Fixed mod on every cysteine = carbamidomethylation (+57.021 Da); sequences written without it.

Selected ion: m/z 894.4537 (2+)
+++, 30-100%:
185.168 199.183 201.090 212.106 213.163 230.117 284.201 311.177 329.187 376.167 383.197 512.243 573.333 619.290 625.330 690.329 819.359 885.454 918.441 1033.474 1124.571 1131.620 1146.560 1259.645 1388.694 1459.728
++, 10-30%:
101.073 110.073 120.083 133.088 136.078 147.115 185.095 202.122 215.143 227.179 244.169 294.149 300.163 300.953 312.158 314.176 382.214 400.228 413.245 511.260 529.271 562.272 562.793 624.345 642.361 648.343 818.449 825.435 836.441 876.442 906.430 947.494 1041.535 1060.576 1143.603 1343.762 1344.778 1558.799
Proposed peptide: QTVAELIDVEAGSVHGY
Match confidence: confident, 99%
Alternatives: none
Molecular formula: C78H122N20O28
Calculated mass: 1786.8737 Da
Error: +10.7 ppm
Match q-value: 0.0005
Protein match: L-lactate dehydrogenase (ldh, A0A2X0QQL6)
Location: 159-175
Taxon: Brochothrix thermosphacta
Stretches of unproven order: Q1-T2, V9-E10, S13-V14, H15-Y17
Ion assignments:
101.073  a1
110.073  imm H
136.078  imm Y
199.183  int LI-CO
201.090  int AE
202.122  a2
212.106  b2-H2O
227.179  int LI
230.117  b2
311.177  b3-H2O
312.158  b3-NH3
314.176  int AEL
329.187  b3
376.167  y3
382.214  b4-H2O
383.197  b4-NH3
400.228  b4
413.245  int VAEL
511.260  b5-H2O
512.243  b5-NH3
529.271  b5
562.272  y5
619.290  y6
624.345  b6-H2O
625.330  b6-NH3
642.361  b6
690.329  y7
885.454  precursor-H2O 2+
918.441  y9
1033.474  y10
1146.560  y11
1259.645  y12
1388.694  y13
1459.728  y14
1558.799  y15

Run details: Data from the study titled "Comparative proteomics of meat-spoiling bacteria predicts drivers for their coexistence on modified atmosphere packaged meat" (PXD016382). Digested with trypsin. Spectra from Q Exactive HF-X, fragmentation method HCD.